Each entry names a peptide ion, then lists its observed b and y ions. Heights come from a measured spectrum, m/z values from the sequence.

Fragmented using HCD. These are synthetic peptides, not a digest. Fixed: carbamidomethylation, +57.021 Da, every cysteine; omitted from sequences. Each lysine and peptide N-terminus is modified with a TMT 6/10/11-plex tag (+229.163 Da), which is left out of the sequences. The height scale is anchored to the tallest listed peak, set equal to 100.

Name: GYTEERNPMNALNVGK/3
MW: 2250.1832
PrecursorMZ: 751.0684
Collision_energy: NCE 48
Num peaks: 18
287.192 62 b1+
376.276 51 y1+
433.297 100 y2+
450.255 54 b2+
483.248 20 b6++
532.366 30 y3+
540.270 9 b7++
551.303 45 b3+
646.409 23 y4+
654.316 4 b9++
680.345 60 b4+
711.338 19 b10++
746.856 6 b11++
759.493 8 y5+
809.388 33 b5+
830.530 4 y6+
965.489 4 b6+
1079.532 3 b7+

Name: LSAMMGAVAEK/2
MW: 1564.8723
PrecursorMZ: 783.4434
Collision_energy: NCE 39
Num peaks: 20
343.254 82 b1+
376.276 100 y1+
430.286 74 b2+
501.323 81 b3+
505.318 41 y2+
576.355 73 y3+
632.364 84 b4+
675.424 30 y4+
746.461 15 y5+
763.404 35 b5+
803.482 51 y6+
820.426 42 b6+
891.463 58 b7+
934.523 29 y7+
990.531 31 b8+
1061.568 19 b9+
1065.563 17 y8+
1136.600 10 y9+
1190.611 13 b10+
1223.633 24 y10+

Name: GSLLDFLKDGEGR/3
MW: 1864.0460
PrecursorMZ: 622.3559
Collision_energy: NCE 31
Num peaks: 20
175.119 4 y1+
232.140 27 y2+
374.224 2 b2+
418.204 47 y4+
445.748 1 y6++
487.308 5 b3+
502.290 2 y7++
533.231 3 y5+
575.825 100 y8++
600.392 4 b4+
633.338 4 y9++
666.918 13 b8++
689.880 2 y10++
715.419 49 b5+
724.432 94 b9++
752.942 5 b10++
789.938 2 y12++
817.464 51 b11++
845.974 11 b12++
862.487 4 b6+

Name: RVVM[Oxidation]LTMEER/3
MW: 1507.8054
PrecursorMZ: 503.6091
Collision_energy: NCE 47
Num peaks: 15
175.119 100 y1+
193.639 43 b1++
243.174 9 b2++
292.708 13 b3++
304.162 77 y2+
366.225 7 b4++
386.271 14 b1+
422.767 3 b5++
433.204 16 y3+
473.291 3 b6++
485.340 5 b2+
564.245 35 y4+
584.408 6 b3+
665.292 25 y5+
778.376 10 y6+

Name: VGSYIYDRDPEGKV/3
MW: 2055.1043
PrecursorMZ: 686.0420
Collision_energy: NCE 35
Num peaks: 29
329.239 16 b1+
379.734 11 y5++
386.260 4 b2+
437.248 1 y6++
473.292 5 b3+
475.344 3 y2+
515.298 52 y7++
532.366 25 y3+
572.812 2 y8++
592.319 13 b8++
636.355 21 b4+
649.833 100 b9++
654.343 6 y9++
661.408 7 y4+
710.885 3 y10++
749.440 21 b5+
758.461 73 y5+
762.880 10 b11++
791.391 2 b12++
792.417 2 y11++
835.933 2 y12++
864.444 22 y13++
873.488 9 y6+
912.503 3 b6+
1027.530 16 b7+
1029.589 3 y7+
1183.631 1 b8+
1298.658 2 b9+
1307.679 1 y9+

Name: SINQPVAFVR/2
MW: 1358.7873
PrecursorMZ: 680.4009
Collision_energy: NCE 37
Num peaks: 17
175.119 45 y1+
274.187 4 y2+
317.202 33 b1+
421.256 5 y3+
430.286 16 b2+
492.293 8 y4+
544.329 32 b3+
591.361 3 y5+
672.388 100 b4+
688.414 36 y6+
769.441 5 b5+
816.473 12 y7+
868.509 19 b6+
930.516 35 y8+
939.546 35 b7+
1043.600 21 y9+
1086.615 15 b8+

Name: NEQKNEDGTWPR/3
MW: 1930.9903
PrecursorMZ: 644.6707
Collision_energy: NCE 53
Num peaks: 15
175.119 100 y1+
272.172 100 y2+
344.213 88 b1+
458.251 21 y3+
473.256 71 b2+
479.790 8 b4++
536.811 6 b5++
559.299 4 y4+
601.314 40 b3+
616.320 88 y5+
658.846 12 b7++
687.357 4 b8++
731.347 8 y6+
860.390 2 y7+
974.433 6 y8+

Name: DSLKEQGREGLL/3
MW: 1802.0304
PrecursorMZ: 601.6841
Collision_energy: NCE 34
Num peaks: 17
132.102 27 y1+
245.186 13 y2+
345.197 73 b1+
432.229 20 b2+
451.789 60 b4++
516.310 87 b5++
545.313 13 b3+
580.340 67 b6++
587.351 13 y5+
608.851 33 b7++
629.869 20 y9++
644.373 13 y6+
686.411 20 y10++
686.901 13 b8++
729.927 100 y11++
772.431 40 y7+
901.474 7 y8+

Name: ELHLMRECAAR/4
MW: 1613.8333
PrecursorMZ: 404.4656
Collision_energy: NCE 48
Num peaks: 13
175.119 36 y1+
246.156 7 y2+
305.182 7 b3++
317.193 8 y3+
359.213 100 b1+
361.724 2 b4++
381.687 1 y6++
447.208 4 y7++
472.297 24 b2+
477.224 8 y4+
503.750 5 y8++
606.266 7 y5+
609.356 5 b3+

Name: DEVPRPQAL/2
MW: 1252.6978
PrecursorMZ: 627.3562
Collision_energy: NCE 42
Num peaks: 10
132.102 7 y1+
345.197 44 b1+
413.735 31 b5++
428.250 45 y4+
474.240 97 b2+
573.308 100 b3+
670.361 9 b4+
681.404 36 y6+
780.473 33 y7+
909.515 61 y8+

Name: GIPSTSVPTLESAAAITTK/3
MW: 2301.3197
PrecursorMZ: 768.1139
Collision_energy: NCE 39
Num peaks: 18
287.192 3 b1+
376.276 30 y1+
400.276 21 b2+
477.323 33 y2+
578.371 58 y3+
584.361 2 b4+
685.408 6 b5+
691.455 33 y4+
762.492 22 y5+
772.440 28 b6+
833.529 19 y6+
871.509 100 b7+
904.567 5 y7+
991.599 7 y8+
1069.609 8 b9+
1120.641 3 y9+
1182.693 3 b10+
1311.736 2 b11+

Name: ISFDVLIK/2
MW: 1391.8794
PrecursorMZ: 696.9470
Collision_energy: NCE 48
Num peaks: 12
343.254 54 b1+
376.276 67 y1+
430.286 30 b2+
489.360 28 y2+
577.355 7 b3+
602.444 14 y3+
692.382 100 b4+
701.512 9 y4+
791.450 21 b5+
816.539 2 y5+
904.534 8 b6+
1050.640 2 y7+